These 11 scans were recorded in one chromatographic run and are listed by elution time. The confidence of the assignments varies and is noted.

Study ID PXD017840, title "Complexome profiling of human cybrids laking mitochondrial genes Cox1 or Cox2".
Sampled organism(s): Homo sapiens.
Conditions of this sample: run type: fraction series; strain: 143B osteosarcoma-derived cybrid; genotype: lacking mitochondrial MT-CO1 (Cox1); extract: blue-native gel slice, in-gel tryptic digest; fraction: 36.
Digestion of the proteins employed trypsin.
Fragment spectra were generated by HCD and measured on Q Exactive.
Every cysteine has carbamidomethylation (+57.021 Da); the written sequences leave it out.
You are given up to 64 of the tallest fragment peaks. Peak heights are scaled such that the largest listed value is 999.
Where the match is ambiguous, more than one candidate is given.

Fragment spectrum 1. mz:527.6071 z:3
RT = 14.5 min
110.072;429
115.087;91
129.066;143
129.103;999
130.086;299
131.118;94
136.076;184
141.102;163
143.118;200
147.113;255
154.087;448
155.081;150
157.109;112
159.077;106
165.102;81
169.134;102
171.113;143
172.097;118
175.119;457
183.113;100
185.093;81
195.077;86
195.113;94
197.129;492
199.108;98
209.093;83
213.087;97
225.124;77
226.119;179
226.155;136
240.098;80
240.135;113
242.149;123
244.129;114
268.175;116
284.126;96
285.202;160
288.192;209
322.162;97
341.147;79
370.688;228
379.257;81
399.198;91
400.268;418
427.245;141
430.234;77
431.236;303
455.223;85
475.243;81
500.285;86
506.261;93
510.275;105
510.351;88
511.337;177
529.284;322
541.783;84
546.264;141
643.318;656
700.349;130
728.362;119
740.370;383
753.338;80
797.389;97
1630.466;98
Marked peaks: none made
Peptide call: no peptide assigned
Precursor neutral mass: 1579.799 Da

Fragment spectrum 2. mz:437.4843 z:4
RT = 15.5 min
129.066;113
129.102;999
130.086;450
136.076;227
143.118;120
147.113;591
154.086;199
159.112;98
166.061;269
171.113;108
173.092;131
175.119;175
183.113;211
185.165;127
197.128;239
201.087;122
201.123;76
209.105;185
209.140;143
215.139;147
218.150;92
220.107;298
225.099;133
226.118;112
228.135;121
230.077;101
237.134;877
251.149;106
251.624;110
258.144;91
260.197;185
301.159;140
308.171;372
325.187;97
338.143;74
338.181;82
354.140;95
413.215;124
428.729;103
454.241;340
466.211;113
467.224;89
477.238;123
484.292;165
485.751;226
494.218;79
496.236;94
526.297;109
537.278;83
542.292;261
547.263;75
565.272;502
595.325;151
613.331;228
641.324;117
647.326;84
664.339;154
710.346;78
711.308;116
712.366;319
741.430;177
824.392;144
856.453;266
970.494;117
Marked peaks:
* 129.102 = y1-H2O
* 130.086 = y1-NH3
* 147.113 = y1
* 173.092 = int. AE-CO
* 201.087 = int. AE
* 209.105 = int. HA
* 209.140 = a2
* 225.099 = int. SH
* 228.135 = int. QV
* 230.077 = int. ND
* 237.134 = b2
* 251.149 = int. HI
* 258.144 = int. KE
* 260.197 = y2
* 308.171 = b3
* 338.143 = int. HAE
* 338.181 = int. SHI
* 354.140 = int. ESH
* 428.729 = y7²⁺
* 467.224 = int. ESHI
* 477.238 = y8-NH3²⁺
* 484.292 = y4
* 485.751 = y8²⁺
* 537.278 = a5
* 542.292 = y9²⁺
* 547.263 = b5-H2O
* 565.272 = b5
* 595.325 = y5-H2O
* 613.331 = y5
* 664.339 = b6
* 741.430 = y6
* 856.453 = y7
* 970.494 = y8
Peptide call: VHAEQVLNDKESHIK
Estimated confidence: secure, 99%
Could also be: none
Cleavages seen: 11 of 14
Precursor neutral mass: 1745.908 Da
Residues whose order the peaks leave open: V1-H2, E4-Q5, S12-H13

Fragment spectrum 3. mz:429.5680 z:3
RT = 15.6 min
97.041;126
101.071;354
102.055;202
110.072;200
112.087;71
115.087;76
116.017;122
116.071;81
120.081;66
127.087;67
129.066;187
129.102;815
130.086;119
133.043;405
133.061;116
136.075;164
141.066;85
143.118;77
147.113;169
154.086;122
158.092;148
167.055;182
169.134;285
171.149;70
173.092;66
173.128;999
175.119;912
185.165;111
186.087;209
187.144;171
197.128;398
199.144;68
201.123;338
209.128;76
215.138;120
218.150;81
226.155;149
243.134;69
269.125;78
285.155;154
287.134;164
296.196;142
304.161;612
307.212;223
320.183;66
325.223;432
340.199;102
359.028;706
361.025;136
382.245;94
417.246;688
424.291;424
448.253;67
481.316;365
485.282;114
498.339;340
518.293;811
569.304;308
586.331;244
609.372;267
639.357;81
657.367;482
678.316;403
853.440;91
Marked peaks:
* 101.071 = immonium Q
* 102.055 = immonium E
* 112.087 = immonium R-NH3
* 133.043 = immonium C(cam)
* 158.092 = y1-NH3
* 175.119 = y1
* 209.128 = y3²⁺
* 226.155 = b2
* 285.155 = int. VGQ
* 287.134 = y2-NH3
* 296.196 = int. PVV
* 304.161 = y2
* 307.212 = b3-H2O
* 325.223 = b3
* 417.246 = y3
* 424.291 = b4
* 481.316 = b5
* 518.293 = y4
* 609.372 = b6
Peptide call: KPVVGQCTIER
Estimated confidence: secure, 99%
Could also be: none
Cleavages seen: 9 of 10
Precursor neutral mass: 1285.682 Da
Residues whose order the peaks leave open: K1-P2

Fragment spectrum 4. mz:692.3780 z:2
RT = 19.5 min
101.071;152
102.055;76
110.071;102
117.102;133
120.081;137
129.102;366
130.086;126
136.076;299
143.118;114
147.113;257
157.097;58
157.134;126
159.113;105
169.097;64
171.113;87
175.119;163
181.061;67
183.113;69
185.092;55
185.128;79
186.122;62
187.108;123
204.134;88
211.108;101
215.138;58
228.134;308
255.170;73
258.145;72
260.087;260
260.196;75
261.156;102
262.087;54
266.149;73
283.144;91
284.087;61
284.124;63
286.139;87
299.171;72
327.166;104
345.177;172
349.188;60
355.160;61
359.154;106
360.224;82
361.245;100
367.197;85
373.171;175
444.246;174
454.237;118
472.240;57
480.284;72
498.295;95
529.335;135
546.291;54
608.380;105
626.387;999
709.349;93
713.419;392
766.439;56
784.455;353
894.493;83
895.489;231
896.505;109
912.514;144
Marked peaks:
* 101.071 = immonium Q
* 129.102 = y1-H2O
* 130.086 = y1-NH3
* 143.118 = int. GL-CO
* 147.113 = y1
* 157.097 = int. SP-CO
* 159.113 = a2
* 169.097 = b2-H2O
* 171.113 = int. GL
* 185.092 = int. SP
* 187.108 = b2
* 215.138 = int. TL
* 260.087 = int. SDG
* 260.196 = y2
* 266.149 = int. PPA
* 284.124 = b3-H2O
* 286.139 = int. DGL
* 299.171 = int. GLQ
* 359.154 = b4
* 361.245 = y3
* 367.197 = int. PPAT
* 373.171 = int. SDGL
* 444.246 = a5
* 472.240 = b5
* 480.284 = int. PPATL
* 529.335 = y5
* 608.380 = y6-H2O
* 626.387 = y6
* 713.419 = y7
* 766.439 = y8-H2O
* 784.455 = y8
* 895.489 = y9-NH3
* 912.514 = y9
Peptide call: VSDGLQASPPATLK
Estimated confidence: secure, 99%
Could also be: none
Cleavages seen: 10 of 13
Precursor neutral mass: 1382.741 Da
Residues whose order the peaks leave open: V1-S2, D3-G4, P10-A11

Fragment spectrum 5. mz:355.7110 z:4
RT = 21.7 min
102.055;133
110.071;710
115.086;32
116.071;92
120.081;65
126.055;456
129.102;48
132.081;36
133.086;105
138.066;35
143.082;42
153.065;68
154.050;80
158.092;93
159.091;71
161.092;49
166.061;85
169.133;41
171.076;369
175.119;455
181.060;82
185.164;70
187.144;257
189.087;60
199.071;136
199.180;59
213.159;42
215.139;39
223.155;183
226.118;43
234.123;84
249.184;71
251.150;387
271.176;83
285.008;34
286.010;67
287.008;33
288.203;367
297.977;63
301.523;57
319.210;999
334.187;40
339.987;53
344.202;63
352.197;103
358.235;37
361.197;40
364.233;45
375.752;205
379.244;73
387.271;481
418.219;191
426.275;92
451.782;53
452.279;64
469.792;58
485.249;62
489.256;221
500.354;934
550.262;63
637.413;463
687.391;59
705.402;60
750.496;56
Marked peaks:
* 110.071 = immonium H
* 158.092 = y1-NH3
* 159.091 = immonium W
* 175.119 = y1
* 344.202 = b6-H2O²⁺
* 361.197 = y2
* 379.244 = b3
* 418.219 = y3
* 489.256 = y4
* 687.391 = b6-H2O
* 705.402 = b6
Peptide call: KIHPQTIIAGWR
Estimated confidence: secure, 99%
Could also be: none
Cleavages seen: 6 of 11
Precursor neutral mass: 1418.815 Da
Residues whose order the peaks leave open: K1-H3, P4-T6

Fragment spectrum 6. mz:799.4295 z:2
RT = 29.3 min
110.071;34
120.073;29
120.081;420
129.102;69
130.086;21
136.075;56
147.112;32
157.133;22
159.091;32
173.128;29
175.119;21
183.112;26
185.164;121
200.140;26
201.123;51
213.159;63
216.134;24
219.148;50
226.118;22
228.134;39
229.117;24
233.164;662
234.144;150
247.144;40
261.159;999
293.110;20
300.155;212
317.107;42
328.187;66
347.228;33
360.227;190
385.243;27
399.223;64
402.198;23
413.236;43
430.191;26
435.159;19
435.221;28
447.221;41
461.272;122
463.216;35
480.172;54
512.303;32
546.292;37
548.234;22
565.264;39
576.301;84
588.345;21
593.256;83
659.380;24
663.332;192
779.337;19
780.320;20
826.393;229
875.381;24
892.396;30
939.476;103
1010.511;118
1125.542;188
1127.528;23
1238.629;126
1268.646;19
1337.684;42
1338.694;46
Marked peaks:
* 120.081 = immonium F
* 129.102 = y1-H2O
* 130.086 = y1-NH3
* 136.075 = immonium Y
* 147.112 = y1
* 173.128 = int. IS-CO
* 183.112 = int. IS-H2O
* 185.164 = int. VI-CO
* 200.140 = int. NI-CO
* 201.123 = int. IS
* 213.159 = int. VI
* 216.134 = y2-H2O
* 219.148 = int. FV-CO
* 228.134 = int. NI
* 229.117 = int. ID
* 233.164 = a2
* 234.144 = y2
* 247.144 = int. FV
* 261.159 = b2
* 300.155 = int. IDA
* 317.107 = int. SDN
* 328.187 = int. VID
* 347.228 = y3
* 360.227 = b3
* 399.223 = int. VIDA
* 413.236 = int. IDAL
* 430.191 = int. SDNI
* 435.221 = int. ALYS
* 461.272 = y4
* 463.216 = int. DALY
* 480.172 = int. YSDN
* 576.301 = y5
* 588.345 = b5
* 659.380 = b6
* 663.332 = y6
* 826.393 = y7
* 939.476 = y8
* 1010.511 = y9
* 1125.542 = y10
* 1238.629 = y11
* 1337.684 = y12
* 1338.694 = y12 13C
Peptide call: LFVIDALYSDNISK
Estimated confidence: secure, 99%
Could also be: none
Cleavages seen: 12 of 13
Precursor neutral mass: 1596.844 Da
Residues whose order the peaks leave open: L1-F2

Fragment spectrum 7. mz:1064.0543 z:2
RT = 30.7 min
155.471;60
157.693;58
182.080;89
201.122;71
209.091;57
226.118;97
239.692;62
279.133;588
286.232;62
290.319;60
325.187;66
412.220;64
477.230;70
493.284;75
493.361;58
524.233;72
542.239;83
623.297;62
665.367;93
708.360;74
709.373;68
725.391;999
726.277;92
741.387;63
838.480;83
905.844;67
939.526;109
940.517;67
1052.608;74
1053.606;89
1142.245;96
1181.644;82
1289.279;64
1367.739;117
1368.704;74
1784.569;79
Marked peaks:
* 201.122 = a2
* 542.239 = b5-H2O
* 708.360 = y6-NH3
* 725.391 = y6
* 838.480 = y7
* 939.526 = y8
* 1052.608 = y9
* 1053.606 = y9 13C
* 1181.644 = y10
* 1367.739 = y11
Peptide call: DLTTELSWELTIPPEVQR
Estimated confidence: probable, 90%
Could also be: none
Cleavages seen: 6 of 17
Precursor neutral mass: 2126.094 Da
Residues whose order the peaks leave open: D1-S7, P13-R18

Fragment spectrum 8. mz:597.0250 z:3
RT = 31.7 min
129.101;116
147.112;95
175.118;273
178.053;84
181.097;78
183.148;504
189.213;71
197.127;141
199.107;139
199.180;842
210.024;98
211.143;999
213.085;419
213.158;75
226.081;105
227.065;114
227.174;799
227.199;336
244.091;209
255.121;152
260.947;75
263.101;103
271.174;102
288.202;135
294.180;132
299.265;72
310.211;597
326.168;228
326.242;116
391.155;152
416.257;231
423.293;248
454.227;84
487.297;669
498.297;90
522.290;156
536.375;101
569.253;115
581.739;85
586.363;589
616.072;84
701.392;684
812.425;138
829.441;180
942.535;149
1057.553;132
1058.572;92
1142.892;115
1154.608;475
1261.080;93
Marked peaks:
* 175.118 = y1
* 183.148 = int. PL-CO
* 197.127 = int. VP
* 199.180 = a2
* 211.143 = int. PL
* 213.085 = int. PD
* 213.158 = int. LV
* 227.174 = b2
* 244.091 = int. QD
* 271.174 = y2-NH3
* 288.202 = y2
* 310.211 = int. LVP
* 326.168 = int. PDL
* 326.242 = b3
* 416.257 = y3
* 423.293 = b4
* 454.227 = int. PDLQ
* 487.297 = y4
* 522.290 = int. PLVPD
* 536.375 = b5
* 569.253 = int. PDLQD
* 586.363 = y5
* 701.392 = y6
* 812.425 = y7-NH3
* 829.441 = y7
* 942.535 = y8
* 1057.553 = y9
* 1154.608 = y10
Peptide call: LLVPLVPDLQDVAQLR
Estimated confidence: secure, 99%
Could also be: none
Cleavages seen: 14 of 15
Precursor neutral mass: 1788.053 Da
Residues whose order the peaks leave open: none

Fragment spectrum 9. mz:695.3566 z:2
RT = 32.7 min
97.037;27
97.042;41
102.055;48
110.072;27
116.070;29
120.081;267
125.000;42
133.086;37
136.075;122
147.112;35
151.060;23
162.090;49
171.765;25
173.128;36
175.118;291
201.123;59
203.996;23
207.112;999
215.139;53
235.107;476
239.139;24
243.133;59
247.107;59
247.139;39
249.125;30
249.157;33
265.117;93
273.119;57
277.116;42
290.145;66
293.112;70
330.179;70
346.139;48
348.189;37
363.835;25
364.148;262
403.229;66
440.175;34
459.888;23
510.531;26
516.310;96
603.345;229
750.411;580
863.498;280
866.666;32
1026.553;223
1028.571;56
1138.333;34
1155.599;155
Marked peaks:
* 102.055 = immonium E
* 120.081 = immonium F
* 136.075 = immonium Y
* 173.128 = int. SL-CO
* 175.118 = y1
* 201.123 = int. SL
* 207.112 = a2
* 235.107 = b2
* 265.117 = int. EY-CO
* 273.119 = y2-NH3
* 277.116 = int. FE
* 290.145 = y2
* 293.112 = int. EY
* 330.179 = int. LFS-H2O
* 346.139 = b3-H2O
* 348.189 = int. LFS
* 364.148 = b3
* 403.229 = y3
* 516.310 = y4
* 603.345 = y5
* 750.411 = y6
* 863.498 = y7
* 1026.553 = y8
* 1155.599 = y9
Peptide call: SFEYLFSLIDR
Estimated confidence: secure, 99%
Could also be: none
Cleavages seen: 9 of 10
Precursor neutral mass: 1388.699 Da
Residues whose order the peaks leave open: S1-F2

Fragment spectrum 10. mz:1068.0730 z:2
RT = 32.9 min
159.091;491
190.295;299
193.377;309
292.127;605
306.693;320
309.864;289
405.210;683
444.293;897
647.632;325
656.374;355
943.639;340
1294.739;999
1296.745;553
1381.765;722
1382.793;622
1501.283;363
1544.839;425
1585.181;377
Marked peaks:
* 159.091 = immonium W
* 292.127 = b2
* 405.210 = b3
* 444.293 = y4
* 656.374 = y6
* 1294.739 = y12
* 1381.765 = y13
* 1544.839 = y14
Peptide call: QYIWYSPAPFLLPDGLVR
Estimated confidence: probable, 90%
Could also be: none
Cleavages seen: 7 of 17
Precursor neutral mass: 2134.131 Da
Residues whose order the peaks leave open: Q1-Y2, P7-L12, P13-D14, G15-R18

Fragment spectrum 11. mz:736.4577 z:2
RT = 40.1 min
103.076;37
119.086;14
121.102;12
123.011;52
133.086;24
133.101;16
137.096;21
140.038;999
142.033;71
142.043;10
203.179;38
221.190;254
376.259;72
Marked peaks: none made
Peptide call: no peptide assigned
Precursor neutral mass: 1470.901 Da